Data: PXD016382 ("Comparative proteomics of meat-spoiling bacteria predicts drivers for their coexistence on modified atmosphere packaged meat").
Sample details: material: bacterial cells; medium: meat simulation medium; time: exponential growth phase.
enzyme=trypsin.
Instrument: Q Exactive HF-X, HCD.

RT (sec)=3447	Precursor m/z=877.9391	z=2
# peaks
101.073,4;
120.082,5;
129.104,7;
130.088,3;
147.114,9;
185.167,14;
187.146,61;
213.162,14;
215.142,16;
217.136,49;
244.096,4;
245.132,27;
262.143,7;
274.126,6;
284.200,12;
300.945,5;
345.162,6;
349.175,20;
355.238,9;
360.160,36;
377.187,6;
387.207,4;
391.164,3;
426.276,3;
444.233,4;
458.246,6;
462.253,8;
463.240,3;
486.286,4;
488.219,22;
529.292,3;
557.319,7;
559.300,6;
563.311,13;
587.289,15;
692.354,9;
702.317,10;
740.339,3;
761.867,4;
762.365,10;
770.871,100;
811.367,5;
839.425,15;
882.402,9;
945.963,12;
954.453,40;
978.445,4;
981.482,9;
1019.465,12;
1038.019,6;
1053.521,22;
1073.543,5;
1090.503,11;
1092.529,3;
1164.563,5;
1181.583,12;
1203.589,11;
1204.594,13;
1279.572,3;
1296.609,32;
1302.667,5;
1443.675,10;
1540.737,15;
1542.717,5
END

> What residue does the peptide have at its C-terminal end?
That is lysine (K).

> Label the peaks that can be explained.
147.11  y1 +K
262.14  y2 +D
349.18  y3 +S
563.31  y5 +TL
692.35  y6 +E
839.43  y7 +F
954.45  y8 +D
1053.52  y9 +V
1181.58  y10 +Q
1296.61  y11 +D
1443.68  y12 +F
1540.74  y13 +P
770.87  y13(2+)
215.14  b2 +TL
129.10  y1-18
130.09  y1-17
1164.56  y10-17
761.87  y13-18(2+)
762.37  y13-17(2+)
187.15  a2
284.20  a3
217.14  internal PF-28
244.10  internal DQ
245.13  internal PF
360.16  internal PFD
391.16  internal FDQ
488.22  internal PFDQ
587.29  internal PFDQV
702.32  internal PFDQVD
101.07  imm. Q
120.08  imm. F

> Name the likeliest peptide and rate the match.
{"TLPFDQVDFETLSDK": 0.99}

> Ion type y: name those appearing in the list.
y1, y2, y3, y5, y6, y7, y8, y9, y10, y11, y12 and y13.

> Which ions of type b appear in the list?
b2.

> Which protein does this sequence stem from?
Alpha-acetolactate decarboxylase (budA, A0AB35G0U2, Leuconostoc gelidum), residues 84 to 98; it is shared, with other genes numbering 2.